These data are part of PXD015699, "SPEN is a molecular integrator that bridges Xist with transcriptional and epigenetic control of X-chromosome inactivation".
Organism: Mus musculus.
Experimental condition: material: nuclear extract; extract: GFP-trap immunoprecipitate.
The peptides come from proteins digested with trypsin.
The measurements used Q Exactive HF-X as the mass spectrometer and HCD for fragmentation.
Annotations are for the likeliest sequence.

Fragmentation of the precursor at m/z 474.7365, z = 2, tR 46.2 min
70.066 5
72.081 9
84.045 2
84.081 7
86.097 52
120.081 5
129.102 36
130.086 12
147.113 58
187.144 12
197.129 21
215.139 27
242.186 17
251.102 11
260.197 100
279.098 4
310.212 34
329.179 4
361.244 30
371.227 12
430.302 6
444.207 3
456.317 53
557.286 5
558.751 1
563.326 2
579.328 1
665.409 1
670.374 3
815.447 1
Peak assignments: 329.179 = y3; 444.207 = y4; 557.286 = y5; 670.374 = y6; 279.098 = b2; 251.102 = a2; 86.097 = imm(L/I)
Call: DYLIDGSR[Label:13C(6)15N(4)], 75%
Neutral mass: 947.458 Da